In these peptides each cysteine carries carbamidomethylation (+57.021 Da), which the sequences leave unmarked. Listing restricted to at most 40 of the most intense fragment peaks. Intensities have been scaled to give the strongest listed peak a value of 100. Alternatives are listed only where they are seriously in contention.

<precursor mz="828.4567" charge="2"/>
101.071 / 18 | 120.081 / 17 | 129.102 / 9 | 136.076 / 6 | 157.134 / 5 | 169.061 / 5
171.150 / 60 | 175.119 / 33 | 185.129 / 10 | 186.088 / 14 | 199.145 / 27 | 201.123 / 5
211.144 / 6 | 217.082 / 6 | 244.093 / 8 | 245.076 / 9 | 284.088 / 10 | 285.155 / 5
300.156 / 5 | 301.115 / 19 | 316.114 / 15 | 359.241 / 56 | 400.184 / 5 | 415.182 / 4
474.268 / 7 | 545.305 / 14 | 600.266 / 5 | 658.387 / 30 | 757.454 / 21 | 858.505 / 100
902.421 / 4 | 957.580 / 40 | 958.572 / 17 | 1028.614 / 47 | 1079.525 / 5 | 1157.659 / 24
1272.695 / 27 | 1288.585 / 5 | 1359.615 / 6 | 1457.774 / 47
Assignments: 175.12: y1; 359.24: y3; 474.27: y4; 545.31: y5; 658.39: y6; 757.45: y7; 858.51: y8; 957.58: y9; 1028.61: y10; 1157.66: y11; 1457.77: y14; 199.15: b2; 171.15: a2; 157.13: int. IA-CO; 185.13: int. IA; 186.09: int. GQ; 201.12: int. VT; 217.08: int. DE-CO; 244.09: int. QD; 245.08: int. DE; 285.16: int. VGQ; 300.16: int. EAV; 301.12: int. GQD; 316.11: int. DEA; 400.18: int. VGQD; 415.18: int. DEAV; 101.07: imm(Q)
Proposed sequence: VVGQDEAVTVIADAIR 99%
PTMs: none
Precursor mass error: +5.9 ppm
Backbone bonds with an ion: 11 of 15
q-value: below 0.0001
Protein match: Chaperone protein ClpB (clpB, A0AAE6ITN5)
Protein positions: 574-589
Precursor neutral mass: 1654.899 Da

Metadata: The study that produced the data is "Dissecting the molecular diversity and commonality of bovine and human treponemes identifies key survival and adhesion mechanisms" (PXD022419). The sample: material: cell pellet. For digestion, trypsin was used. Spectrometer: Q Exactive.